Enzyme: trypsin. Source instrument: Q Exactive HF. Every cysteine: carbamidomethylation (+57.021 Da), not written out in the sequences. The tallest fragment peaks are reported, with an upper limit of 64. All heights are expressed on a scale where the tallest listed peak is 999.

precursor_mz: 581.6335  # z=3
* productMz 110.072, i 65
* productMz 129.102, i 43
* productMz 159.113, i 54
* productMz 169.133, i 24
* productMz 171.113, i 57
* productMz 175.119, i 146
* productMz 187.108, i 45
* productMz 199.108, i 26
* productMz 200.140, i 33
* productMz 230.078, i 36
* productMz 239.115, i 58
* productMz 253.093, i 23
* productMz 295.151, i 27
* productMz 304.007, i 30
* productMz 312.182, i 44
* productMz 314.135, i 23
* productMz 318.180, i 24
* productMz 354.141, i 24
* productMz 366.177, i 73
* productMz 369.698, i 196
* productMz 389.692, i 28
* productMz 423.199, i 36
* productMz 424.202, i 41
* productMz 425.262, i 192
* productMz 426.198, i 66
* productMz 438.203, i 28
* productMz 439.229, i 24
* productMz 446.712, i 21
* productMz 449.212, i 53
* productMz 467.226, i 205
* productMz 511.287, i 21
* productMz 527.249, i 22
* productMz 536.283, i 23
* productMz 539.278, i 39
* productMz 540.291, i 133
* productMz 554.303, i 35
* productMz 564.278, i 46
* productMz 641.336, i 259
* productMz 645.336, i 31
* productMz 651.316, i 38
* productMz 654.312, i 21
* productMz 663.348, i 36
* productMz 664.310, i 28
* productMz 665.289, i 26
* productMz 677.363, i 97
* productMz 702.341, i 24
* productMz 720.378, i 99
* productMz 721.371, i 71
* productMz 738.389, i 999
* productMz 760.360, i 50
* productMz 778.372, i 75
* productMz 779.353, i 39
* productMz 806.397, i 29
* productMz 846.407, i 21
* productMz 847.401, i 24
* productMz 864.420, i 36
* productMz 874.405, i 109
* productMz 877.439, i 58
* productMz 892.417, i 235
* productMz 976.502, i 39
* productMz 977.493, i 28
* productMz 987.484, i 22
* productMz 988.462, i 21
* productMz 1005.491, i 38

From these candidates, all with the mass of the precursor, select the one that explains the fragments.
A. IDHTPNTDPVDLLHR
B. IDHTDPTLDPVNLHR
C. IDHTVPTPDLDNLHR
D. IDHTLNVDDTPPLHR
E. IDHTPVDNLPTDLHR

(E)

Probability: 99%
Matched peaks:
738.39 → y6
641.34 → y5
892.42 → b8
467.23 → b4
369.70 → y6^2
425.26 → y3
175.12 → y1
540.29 → y4
874.41 → b8-H2O
720.38 → y6-H2O
778.37 → b7
366.18 → b3
721.37 → y6-NH3
426.20 → internal-PVDN
110.07 → H immonium
239.12 → internal-HT
171.11 → internal-TP-CO
449.21 → b4-H2O
760.36 → b7-H2O
564.28 → b5
312.18 → y2
1005.49 → b9
663.35 → b6
230.08 → internal-DN
864.42 → a8
645.34 → b6-H2O
806.40 → y14-H2O^2
438.20 → b8-NH3^2
389.69 → b7^2
295.15 → y2-NH3
199.11 → internal-TP
354.14 → internal-DHT
439.23 → a4
536.28 → a5
253.09 → internal-DH
314.14 → internal-PTD
987.48 → b9-H2O
446.71 → b8^2